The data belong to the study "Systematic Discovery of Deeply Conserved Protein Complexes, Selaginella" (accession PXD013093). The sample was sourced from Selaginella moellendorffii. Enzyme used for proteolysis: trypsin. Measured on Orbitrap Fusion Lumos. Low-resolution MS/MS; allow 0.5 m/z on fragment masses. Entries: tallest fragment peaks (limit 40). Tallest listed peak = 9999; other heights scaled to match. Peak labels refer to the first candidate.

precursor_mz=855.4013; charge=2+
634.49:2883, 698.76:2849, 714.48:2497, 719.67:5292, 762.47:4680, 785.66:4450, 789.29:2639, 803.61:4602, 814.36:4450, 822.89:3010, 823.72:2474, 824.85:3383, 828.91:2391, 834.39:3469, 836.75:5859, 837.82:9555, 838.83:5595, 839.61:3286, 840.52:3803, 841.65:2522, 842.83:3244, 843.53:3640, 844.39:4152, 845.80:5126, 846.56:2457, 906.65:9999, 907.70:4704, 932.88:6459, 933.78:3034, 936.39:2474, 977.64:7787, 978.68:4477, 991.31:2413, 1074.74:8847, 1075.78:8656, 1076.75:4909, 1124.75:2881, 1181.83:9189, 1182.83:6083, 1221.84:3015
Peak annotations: y6+ 634.49 | y10+ 978.68 | b8+ 803.61 | b7-H2O+ 714.48 | b8-H2O+ 785.66
ID: ELATLGFAGSEDTN[+0.9840]AGR
Probability correct: 0.55
Other candidates: none of these (confidence 0.45)